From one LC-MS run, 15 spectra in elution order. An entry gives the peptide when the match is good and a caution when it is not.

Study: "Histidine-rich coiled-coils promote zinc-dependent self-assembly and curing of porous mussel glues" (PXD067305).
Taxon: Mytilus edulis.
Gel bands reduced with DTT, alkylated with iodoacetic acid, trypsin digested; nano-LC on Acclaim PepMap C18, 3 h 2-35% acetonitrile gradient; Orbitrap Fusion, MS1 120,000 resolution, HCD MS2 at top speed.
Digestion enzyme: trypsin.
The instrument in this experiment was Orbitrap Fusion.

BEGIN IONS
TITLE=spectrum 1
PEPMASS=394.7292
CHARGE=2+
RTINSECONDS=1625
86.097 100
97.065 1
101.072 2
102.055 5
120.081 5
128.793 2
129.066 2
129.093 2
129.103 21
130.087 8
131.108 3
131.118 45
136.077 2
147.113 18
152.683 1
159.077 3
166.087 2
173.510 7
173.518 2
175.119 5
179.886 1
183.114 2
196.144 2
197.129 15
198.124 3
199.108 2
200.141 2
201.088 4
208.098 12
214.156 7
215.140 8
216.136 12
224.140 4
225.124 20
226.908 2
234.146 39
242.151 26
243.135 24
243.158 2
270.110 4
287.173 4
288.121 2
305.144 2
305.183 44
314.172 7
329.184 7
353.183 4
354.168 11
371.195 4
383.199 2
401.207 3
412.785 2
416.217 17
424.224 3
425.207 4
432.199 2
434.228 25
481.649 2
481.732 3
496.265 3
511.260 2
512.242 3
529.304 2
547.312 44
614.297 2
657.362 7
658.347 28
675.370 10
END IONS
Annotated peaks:
147.113: y1
234.146: y2
305.183: y3
434.228: y4
547.312: y5
675.370: y6
242.151: b2
129.103: y1-H2O
130.087: y1-NH3
216.136: y2-H2O
287.173: y3-H2O
416.217: y4-H2O
529.304: y5-H2O
657.362: y6-H2O
658.347: y6-NH3
329.184: y6-H2O 2+
224.140: b2-H2O
225.124: b2-NH3
214.156: a2
159.077: int. AS
201.088: int. EA
215.140: int. IE-CO
243.135: int. IE
270.110: int. EAS-H2O
288.121: int. EAS
314.172: int. IEA
353.183: int. QIE-H2O
371.195: int. QIE
401.207: int. IEAS
86.097: immonium L/I
101.072: immonium Q
102.055: immonium E
Peptide: LQIEASK
Certainty: 99%

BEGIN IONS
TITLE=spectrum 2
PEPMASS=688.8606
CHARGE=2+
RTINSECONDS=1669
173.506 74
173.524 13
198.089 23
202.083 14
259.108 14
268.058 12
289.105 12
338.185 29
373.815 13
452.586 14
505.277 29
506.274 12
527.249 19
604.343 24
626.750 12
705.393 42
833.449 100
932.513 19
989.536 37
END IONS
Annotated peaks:
505.277: y4
604.343: y5
705.393: y6
833.449: y7
932.513: y8
989.536: y9
527.249: b6-NH3
202.083: int. SN
Peptide: VSNSGVQTVK[Formyl]SSR
Certainty: 55%
Could also be: VSNSGVQTVKS[Formyl]SR, probability 15%; VSNSGVQTVKSS[Formyl]R, probability 15%

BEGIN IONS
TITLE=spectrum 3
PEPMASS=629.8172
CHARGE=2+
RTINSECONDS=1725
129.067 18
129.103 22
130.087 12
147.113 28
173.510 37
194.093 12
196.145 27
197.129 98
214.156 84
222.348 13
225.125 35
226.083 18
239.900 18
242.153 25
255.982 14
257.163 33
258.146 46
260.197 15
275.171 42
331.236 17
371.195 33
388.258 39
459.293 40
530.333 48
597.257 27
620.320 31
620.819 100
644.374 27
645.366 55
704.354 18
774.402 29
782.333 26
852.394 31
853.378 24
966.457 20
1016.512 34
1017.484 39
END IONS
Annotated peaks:
147.113: y1
275.171: y2
388.258: y3
459.293: y4
530.333: y5
645.366: y6
774.402: y7
1017.484: y9
242.153: b2
371.195: b3
129.103: y1-H2O
130.087: y1-NH3
257.163: y2-H2O
258.146: y2-NH3
225.125: b2-NH3
597.257: b5-NH3
782.333: b7-H2O
853.378: b8-H2O
966.457: b9-H2O
214.156: a2
620.819: prec-H2O 2+
Peptide: QLENEN[Deamidated]AALQK
Certainty: 95%

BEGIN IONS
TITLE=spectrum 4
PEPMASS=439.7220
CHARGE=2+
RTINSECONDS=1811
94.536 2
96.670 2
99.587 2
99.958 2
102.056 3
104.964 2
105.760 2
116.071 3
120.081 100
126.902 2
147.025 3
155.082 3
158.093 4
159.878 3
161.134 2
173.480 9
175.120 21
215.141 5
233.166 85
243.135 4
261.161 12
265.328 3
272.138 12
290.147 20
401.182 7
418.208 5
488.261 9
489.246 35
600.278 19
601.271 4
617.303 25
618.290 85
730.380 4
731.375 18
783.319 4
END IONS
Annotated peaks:
175.120: y1
290.147: y2
418.208: y3
489.246: y4
618.290: y5
731.375: y6
261.161: b2
158.093: y1-NH3
272.138: y2-H2O
401.182: y3-NH3
600.278: y5-H2O
233.166: a2
215.141: int. LE-CO
243.135: int. LE
102.056: immonium E
120.081: immonium F
Peptide: FLEAQN[Deamidated]R
Certainty: 90%
Could also be: FLEAQ[Deamidated]NR, probability 5%

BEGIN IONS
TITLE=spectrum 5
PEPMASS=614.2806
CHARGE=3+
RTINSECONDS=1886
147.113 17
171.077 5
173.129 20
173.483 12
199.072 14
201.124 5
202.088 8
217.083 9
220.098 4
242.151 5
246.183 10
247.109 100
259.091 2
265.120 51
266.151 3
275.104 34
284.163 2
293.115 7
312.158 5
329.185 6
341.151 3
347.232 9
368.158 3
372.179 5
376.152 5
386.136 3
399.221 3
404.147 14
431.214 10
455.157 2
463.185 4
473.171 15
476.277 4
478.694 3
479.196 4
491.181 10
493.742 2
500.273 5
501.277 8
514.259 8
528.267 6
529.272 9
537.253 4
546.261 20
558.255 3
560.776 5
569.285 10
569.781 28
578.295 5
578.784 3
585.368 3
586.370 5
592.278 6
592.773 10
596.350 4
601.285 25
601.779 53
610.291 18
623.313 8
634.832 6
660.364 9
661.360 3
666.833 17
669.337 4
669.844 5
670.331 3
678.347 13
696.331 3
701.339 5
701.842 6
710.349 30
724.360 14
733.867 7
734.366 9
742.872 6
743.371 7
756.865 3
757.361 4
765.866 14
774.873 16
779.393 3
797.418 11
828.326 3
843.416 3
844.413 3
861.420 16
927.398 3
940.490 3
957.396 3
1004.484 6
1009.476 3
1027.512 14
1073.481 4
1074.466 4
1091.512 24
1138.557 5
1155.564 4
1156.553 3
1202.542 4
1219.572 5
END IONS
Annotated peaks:
147.113: y1
246.183: y2
347.232: y3
476.277: y4
623.313: y5
312.158: y5 2+
724.360: y6
861.420: y7
431.214: y7 2+
1004.484: y8
1091.512: y9
546.261: y9 2+
1219.572: y10
610.291: y10 2+
666.833: y11 2+
710.349: y12 2+
774.873: y13 2+
293.115: b2
660.364: y6-CH4SO
797.418: y7-CH4SO
843.416: y7-H2O
493.742: y8-H2O 2+
1027.512: y9-CH4SO
514.259: y9-CH4SO 2+
537.253: y9-H2O 2+
1202.542: y10-NH3
601.285: y10-H2O 2+
601.779: y10-NH3 2+
634.832: y11-CH4SO 2+
678.347: y12-CH4SO 2+
701.339: y12-H2O 2+
701.842: y12-NH3 2+
742.872: y13-CH4SO 2+
765.866: y13-H2O 2+
275.104: b2-H2O
404.147: b3-H2O
491.181: b4-H2O
265.120: a2
173.129: int. SI-CO
199.072: int. ES-H2O
201.124: int. SI
217.083: int. ES
242.151: int. IQ
329.185: int. SIQ
368.158: int. SE[Methyl]H
743.371: y13-CH4SO 2+ isotope
844.413: y7-H2O isotope
Peptide: EYESIQSE[Methyl]HTM[Oxidation]ETVK
Certainty: 90%

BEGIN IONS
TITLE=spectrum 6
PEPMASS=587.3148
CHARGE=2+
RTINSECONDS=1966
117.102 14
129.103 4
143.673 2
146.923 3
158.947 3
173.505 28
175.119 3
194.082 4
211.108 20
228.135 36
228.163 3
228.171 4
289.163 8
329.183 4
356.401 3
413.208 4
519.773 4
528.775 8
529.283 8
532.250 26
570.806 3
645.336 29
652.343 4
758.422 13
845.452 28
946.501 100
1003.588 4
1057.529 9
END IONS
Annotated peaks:
175.119: y1
289.163: y2
532.250: y4
645.336: y5
758.422: y6
845.452: y7
946.501: y8
228.135: b2
329.183: b3
1057.529: y9-NH3
528.775: y9-H2O 2+
211.108: b2-NH3
Peptide: VQTSLINENR
Certainty: 99%

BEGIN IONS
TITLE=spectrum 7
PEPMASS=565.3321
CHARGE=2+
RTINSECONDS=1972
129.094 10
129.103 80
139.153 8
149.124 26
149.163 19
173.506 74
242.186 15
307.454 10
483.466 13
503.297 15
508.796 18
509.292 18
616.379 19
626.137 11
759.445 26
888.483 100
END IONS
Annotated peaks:
503.297: y4
616.379: y5
759.445: y6
888.483: y7
508.796: y8 2+
242.186: b2
Peptide: LKEE[Methyl]ITNLR
Certainty: 85%
Could also be: anything else, probability 15%

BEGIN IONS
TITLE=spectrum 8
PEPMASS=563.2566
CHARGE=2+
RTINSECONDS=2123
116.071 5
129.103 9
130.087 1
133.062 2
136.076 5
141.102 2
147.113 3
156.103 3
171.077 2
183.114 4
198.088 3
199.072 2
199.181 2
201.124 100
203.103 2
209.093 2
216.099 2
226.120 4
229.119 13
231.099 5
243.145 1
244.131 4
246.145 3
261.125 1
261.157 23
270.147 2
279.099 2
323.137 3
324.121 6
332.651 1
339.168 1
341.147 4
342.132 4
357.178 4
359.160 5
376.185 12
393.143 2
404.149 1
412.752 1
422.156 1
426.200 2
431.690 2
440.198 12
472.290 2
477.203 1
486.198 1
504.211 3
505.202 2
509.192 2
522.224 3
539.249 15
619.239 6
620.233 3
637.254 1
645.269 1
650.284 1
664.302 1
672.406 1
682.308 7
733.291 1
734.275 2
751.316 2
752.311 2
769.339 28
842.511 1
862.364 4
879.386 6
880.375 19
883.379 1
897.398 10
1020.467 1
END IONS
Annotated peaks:
147.113: y1
261.157: y2
376.185: y3
539.249: y4
682.308: y5
769.339: y6
897.398: y7
229.119: b2
357.178: b3
129.103: y1-H2O
130.087: y1-NH3
243.145: y2-H2O
244.131: y2-NH3
359.160: y3-NH3
522.224: y4-NH3
261.125: y4-H2O 2+
664.302: y5-H2O
332.651: y5-H2O 2+
752.311: y6-NH3
879.386: y7-H2O
880.375: y7-NH3
440.198: y7-H2O 2+
339.168: b3-H2O
426.200: b4-H2O
201.124: a2
198.088: int. QS-H2O
203.103: int. SE[Methyl]-CO
216.099: int. QS
231.099: int. SE[Methyl]
279.099: int. YD
393.143: int. YDN
404.149: int. E[Methyl]YD-H2O
422.156: int. E[Methyl]YD
509.192: int. SE[Methyl]YD
136.076: immonium Y
Peptide: DIQSE[Methyl]YDNK
Certainty: 90%

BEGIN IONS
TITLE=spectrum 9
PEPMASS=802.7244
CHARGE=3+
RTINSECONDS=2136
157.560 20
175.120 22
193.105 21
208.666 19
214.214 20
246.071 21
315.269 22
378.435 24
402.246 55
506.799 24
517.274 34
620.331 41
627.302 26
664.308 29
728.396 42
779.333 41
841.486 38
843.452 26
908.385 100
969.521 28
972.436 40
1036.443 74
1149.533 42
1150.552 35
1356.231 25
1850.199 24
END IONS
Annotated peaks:
175.120: y1
402.246: y3
517.274: y4
664.308: y5
779.333: y6
908.385: y7
1036.443: y8
1149.533: y9
728.396: b6
841.486: b7
969.521: b8
972.436: y8-CH4SO
620.331: b11-H2O 2+
Peptide: DKNKLEIQNSSIQEDM[Oxidation]N[Deamidated]NLR
Certainty: 95%

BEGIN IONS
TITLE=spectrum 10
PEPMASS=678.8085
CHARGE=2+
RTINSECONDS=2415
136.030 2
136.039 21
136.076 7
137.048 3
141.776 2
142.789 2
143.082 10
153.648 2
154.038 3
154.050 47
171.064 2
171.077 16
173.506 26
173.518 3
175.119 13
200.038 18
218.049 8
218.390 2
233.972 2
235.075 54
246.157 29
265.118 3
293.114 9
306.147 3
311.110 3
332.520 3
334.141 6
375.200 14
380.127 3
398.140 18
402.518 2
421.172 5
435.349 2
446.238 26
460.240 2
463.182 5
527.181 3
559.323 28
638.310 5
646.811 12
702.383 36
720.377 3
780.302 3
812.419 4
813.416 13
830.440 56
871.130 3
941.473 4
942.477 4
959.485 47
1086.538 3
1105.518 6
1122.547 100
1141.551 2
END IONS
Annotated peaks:
175.119: y1
246.157: y2
375.200: y3
446.238: y4
559.323: y5
702.383: y6
830.440: y7
959.485: y8
1122.547: y9
235.075: b2
398.140: b3
527.181: b4
813.416: y7-NH3
941.473: y8-H2O
1105.518: y9-NH3
171.077: b2-CH4SO
334.141: b3-CH4SO
380.127: b3-H2O
463.182: b4-CH4SO
646.811: prec-CH4SO 2+
265.118: int. YE-CO
293.114: int. YE
421.172: int. YEQ
136.076: immonium Y
942.477: y8-H2O isotope
Peptide: SM[Oxidation]YEQE[Methyl]LAEAR
Certainty: 90%

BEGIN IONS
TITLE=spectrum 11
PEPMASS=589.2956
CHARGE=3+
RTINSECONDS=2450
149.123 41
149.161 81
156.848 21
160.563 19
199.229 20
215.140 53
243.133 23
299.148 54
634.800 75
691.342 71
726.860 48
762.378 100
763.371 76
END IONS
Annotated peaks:
634.800: y10 2+
691.342: y11 2+
726.860: y12 2+
762.378: y13 2+
243.133: b2
215.140: a2
Peptide: ELAALAYRDTTE[Methyl]ENR
Certainty: 15%
Could also be: ELAALAYRDTTEE[Methyl]NR, probability 15%; anything else, probability 70%

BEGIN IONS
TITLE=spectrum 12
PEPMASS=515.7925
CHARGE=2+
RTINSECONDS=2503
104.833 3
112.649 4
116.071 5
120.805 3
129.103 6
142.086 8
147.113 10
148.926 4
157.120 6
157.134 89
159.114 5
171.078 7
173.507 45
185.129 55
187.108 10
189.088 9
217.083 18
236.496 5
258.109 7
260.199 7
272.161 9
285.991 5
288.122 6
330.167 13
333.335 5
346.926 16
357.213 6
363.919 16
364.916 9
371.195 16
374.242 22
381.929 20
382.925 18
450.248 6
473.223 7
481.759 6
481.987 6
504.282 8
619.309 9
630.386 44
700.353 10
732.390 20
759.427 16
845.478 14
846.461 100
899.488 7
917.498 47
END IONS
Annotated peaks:
147.113: y1
260.199: y2
374.242: y3
630.386: y5
759.427: y6
846.461: y7
917.498: y8
185.129: b2
272.161: b3
129.103: y1-H2O
357.213: y3-NH3
899.488: y8-H2O
450.248: y8-H2O 2+
157.134: a2
189.088: int. SE-CO
217.083: int. SE
258.109: int. E[Methyl]N
288.122: int. ASE
330.167: int. SEL
371.195: int. LE[Methyl]N
473.223: int. SELE[Methyl]
Peptide: LASELE[Methyl]NLK
Certainty: 85%
Could also be: anything else, probability 15%

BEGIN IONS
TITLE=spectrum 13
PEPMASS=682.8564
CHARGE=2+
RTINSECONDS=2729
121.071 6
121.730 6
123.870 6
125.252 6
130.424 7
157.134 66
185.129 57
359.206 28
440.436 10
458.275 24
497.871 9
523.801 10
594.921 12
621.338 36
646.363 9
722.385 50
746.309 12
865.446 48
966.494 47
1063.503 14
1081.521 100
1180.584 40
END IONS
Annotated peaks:
359.206: y3
458.275: y4
621.338: y5
722.385: y6
865.446: y7
966.494: y8
1081.521: y9
1180.584: y10
185.129: b2
1063.503: y9-H2O
157.134: a2
Peptide: ALVDTE[Methyl]TYVSPR
Certainty: 90%

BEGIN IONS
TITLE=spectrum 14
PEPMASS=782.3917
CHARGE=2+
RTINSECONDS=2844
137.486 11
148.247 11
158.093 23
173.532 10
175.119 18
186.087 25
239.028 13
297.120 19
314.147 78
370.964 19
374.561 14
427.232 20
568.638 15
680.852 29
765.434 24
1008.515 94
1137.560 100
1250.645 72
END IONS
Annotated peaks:
175.119: y1
765.434: y6
1008.515: y8
1137.560: y9
1250.645: y10
186.087: b2
314.147: b3
427.232: b4
680.852: y11-H2O 2+
297.120: b3-NH3
158.093: a2
Peptide: NAQLES[Formyl]QYNSLLR
Certainty: 85%
Could also be: anything else, probability 15%

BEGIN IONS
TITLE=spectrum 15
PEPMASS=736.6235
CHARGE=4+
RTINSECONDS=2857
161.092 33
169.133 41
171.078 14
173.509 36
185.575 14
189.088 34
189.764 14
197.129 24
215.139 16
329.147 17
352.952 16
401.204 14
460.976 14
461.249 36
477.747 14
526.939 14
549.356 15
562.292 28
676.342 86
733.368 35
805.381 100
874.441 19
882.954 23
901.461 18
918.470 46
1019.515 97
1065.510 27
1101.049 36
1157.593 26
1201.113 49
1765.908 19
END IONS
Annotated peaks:
461.249: y4
562.292: y5
676.342: y6
805.381: y7
918.470: y8
1019.515: y9
882.954: y15 2+
1101.049: y19 2+
1157.593: y20 2+
1201.113: y21 2+
189.088: b2
874.441: y15-NH3 2+
171.078: b2-H2O
329.147: b4-H2O
161.092: a2
169.133: int. PV-CO
197.129: int. PV
215.139: int. IT
401.204: int. SIAE
Peptide: TSTGPVSIAEVHPEGK[Carboxymethyl]YITLENTSAQR
Certainty: 35%
Could also be: anything else, probability 65%